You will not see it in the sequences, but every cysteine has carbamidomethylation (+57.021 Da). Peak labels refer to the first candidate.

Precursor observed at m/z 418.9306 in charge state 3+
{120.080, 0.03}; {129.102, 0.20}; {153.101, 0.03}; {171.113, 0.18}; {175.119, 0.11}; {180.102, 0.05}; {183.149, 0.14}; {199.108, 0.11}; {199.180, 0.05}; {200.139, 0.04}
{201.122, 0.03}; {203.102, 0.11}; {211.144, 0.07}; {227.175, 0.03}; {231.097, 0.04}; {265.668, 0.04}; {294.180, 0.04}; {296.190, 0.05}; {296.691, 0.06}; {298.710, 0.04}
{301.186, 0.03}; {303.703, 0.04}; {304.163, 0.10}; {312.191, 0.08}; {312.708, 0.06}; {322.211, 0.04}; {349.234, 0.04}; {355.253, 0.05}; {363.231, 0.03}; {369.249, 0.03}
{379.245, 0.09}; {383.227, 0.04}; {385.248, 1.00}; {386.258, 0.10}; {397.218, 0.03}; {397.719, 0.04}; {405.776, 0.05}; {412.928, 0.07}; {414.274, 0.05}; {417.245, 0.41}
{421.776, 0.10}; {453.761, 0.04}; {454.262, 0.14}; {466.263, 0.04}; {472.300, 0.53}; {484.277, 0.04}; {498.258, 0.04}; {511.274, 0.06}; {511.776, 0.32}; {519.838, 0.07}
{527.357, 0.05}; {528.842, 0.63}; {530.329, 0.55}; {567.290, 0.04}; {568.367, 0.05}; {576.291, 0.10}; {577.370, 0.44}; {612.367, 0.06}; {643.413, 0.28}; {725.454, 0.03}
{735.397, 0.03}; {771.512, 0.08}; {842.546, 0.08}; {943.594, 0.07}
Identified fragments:
- y(1) +R, 175.119
- y(2) +E, 304.163
- y(3) +L, 417.245
- y(4) +L, 530.329
- y(4)++, 265.668
- y(5) +I, 643.413
- y(5)++, 322.211
- y(6) +K, 771.512
- y(6)++, 386.258
- y(7) +A, 842.546
- y(7)++, 421.776
- y(8) +T, 943.594
- y(8)++, 472.300
- y(9)++ +L, 528.842
- y(10)++ +P, 577.370
- y(10)+++, 385.248
- b(2) +TP, 199.108
- b(3) +L, 312.191
- b(5) +TA, 484.277
- b(6) +K, 612.367
- b(7) +I, 725.454
- b(7)++, 363.231
- y(9)-H2O++, 519.838
- y(10)-H2O++, 568.367
- b(3)-H2O, 294.180
- b(5)-H2O, 466.263
- a(2), 171.113
- prec-H2O+++, 412.928
- internal PL-CO, 183.149
- internal IL-CO, 199.180
- internal AK, 200.139
- internal PL, 211.144
- internal IL, 227.175
- internal TAK, 301.186
- internal PLTA, 383.227
- internal LTAK, 414.274
Possible sequences:
1) TPLTAKILLER	confident
Elemental formula: C57H103N15O16
Theoretical neutral mass: 1253.7707 Da
Mass error: -0.6 ppm
Explained intensity: 76%
Cleavages seen: 10 of 10
Observed mass: 1253.770 Da
Stretches of unproven order: none

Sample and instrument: Sample conditions: run type: standard. Tandem mass spectra were obtained by HCD. No biological sample was used; the peptides were synthesised.